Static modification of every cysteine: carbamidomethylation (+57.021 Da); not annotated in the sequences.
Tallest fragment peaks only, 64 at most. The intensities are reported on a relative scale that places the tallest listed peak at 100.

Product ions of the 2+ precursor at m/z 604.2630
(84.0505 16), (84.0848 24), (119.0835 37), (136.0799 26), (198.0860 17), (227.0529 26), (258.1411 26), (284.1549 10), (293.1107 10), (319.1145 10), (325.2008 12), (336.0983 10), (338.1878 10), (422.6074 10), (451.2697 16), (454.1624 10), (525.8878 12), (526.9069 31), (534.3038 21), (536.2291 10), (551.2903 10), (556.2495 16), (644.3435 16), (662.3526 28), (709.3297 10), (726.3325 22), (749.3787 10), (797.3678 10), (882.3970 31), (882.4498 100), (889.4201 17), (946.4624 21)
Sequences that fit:
* TCGYQM(+15.99)LYR (90%)
Mods: oxidation on M6 | Monoisotopic mass: 1206.5162 Da | Precursor error: -3.9 ppm | Backbone bonds with an ion: 4 of 8 | Measured neutral mass: 1206.511 Da | Stretches of unproven order: T1-C2, Y4-M6, Y8-R9
Fragment matches:
ion	m/z
y2 +YR	338.19
y3 +L	451.27
y6 +YQM(+15.99)	889.42
y7 +G	946.46
y4-CH4SO	534.30
y5-NH3	709.33
y7-CH4SO	882.45

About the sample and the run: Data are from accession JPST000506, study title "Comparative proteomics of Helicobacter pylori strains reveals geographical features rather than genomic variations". Experimental condition: organism: Helicobacter pylori. Enzyme: trypsin.